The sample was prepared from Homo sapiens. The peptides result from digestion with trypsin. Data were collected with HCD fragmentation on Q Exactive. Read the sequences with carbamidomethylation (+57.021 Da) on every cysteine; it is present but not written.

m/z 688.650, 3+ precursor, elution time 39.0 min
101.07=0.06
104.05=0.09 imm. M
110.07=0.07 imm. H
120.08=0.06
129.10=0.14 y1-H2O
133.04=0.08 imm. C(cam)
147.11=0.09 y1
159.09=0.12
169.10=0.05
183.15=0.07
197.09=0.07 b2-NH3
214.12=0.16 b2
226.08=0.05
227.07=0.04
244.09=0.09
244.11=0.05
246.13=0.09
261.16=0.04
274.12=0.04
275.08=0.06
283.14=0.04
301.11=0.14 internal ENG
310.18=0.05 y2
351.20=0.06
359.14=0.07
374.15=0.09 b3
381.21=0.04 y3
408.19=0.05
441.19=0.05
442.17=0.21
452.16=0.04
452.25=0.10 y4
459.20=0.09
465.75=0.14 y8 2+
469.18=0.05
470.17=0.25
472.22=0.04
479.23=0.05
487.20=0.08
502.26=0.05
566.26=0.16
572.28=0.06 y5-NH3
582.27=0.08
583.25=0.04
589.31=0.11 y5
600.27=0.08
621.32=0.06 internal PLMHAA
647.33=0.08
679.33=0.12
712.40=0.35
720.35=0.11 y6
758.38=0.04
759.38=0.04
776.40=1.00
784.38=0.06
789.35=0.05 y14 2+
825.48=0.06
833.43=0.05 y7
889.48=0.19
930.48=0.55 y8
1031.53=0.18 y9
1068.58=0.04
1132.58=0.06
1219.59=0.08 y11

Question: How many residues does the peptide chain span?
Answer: The peptide has 18 residues.

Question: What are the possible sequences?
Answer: VNCLDENGMTPLMHAAYK
Probability: 99%
Also possible: -

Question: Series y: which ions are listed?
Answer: y1, y2, y3, y4, y5, y6, y7, y8, y9, y11 and y14.